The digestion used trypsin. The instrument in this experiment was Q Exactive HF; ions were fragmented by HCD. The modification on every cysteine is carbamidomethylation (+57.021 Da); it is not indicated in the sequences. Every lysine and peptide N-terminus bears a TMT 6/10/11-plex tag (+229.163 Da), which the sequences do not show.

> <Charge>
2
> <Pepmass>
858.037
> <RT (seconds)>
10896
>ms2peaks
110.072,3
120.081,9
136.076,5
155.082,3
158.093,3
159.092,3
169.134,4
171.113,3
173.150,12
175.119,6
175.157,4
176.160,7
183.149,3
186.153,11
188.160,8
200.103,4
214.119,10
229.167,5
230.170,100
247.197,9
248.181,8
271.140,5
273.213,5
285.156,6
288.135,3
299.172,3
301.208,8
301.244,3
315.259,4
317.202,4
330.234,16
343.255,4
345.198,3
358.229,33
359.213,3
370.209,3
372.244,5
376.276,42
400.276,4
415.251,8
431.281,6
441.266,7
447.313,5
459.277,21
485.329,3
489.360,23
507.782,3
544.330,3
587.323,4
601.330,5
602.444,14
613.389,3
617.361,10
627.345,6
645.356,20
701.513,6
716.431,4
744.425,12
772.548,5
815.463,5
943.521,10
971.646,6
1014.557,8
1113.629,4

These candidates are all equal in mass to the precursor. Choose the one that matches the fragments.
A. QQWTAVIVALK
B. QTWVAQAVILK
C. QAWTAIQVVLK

(B)

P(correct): 99%
Peaks accounted for:
m/z 230.170: cleaved tag
m/z 376.276: y1
m/z 358.229: b1
m/z 489.360: y2
m/z 459.277: b2
m/z 645.356: b3
m/z 330.234: a1
m/z 602.444: y3
m/z 744.425: b4
m/z 617.361: a3
m/z 943.521: b6
m/z 1014.557: b7
m/z 441.266: b2-H2O
m/z 431.281: a2
m/z 971.646: y7
m/z 627.345: b3-H2O
m/z 701.513: y4
m/z 271.140: int. AQA
m/z 772.548: y5
m/z 815.463: b5
m/z 200.103: int. AQ
m/z 1113.629: b8
m/z 716.431: a4
m/z 370.209: int. VAQA
m/z 171.113: int. VA
m/z 288.135: int. TW
m/z 299.172: int. VAQ
m/z 159.092: imm. W